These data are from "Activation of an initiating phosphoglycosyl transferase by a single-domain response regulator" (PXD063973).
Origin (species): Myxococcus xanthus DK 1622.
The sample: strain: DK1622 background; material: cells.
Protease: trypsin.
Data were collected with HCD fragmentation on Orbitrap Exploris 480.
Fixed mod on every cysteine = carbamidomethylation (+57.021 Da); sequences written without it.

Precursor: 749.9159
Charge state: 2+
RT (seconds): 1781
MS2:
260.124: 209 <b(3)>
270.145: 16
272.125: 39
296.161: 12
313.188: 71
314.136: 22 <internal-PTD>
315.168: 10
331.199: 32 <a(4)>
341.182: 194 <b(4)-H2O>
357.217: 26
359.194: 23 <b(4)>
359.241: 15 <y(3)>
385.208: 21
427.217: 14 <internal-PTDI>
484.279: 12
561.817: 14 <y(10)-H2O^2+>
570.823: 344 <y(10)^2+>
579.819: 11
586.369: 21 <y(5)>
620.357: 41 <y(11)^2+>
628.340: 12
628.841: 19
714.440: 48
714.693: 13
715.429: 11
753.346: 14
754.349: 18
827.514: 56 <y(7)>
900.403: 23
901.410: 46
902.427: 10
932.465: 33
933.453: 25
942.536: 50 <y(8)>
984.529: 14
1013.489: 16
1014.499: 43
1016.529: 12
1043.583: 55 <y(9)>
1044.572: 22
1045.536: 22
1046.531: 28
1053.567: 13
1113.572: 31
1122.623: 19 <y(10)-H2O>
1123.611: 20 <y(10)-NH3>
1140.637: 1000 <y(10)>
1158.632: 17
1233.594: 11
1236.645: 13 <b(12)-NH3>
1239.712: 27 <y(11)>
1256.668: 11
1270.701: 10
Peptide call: SATVPTDIQNLIAR
Confidence: 99%
Could also be: -
Elemental formula: C64H111N19O22
Calculated mass: 1497.8151 Da
Explained intensity: 74%
Bonds covered: 7 of 13
Protein's organism: Myxococcus xanthus
Measured neutral mass: 1497.817 Da
Order not shown by the fragments: S1-T3, I8-Q9, N10-L11, I12-R14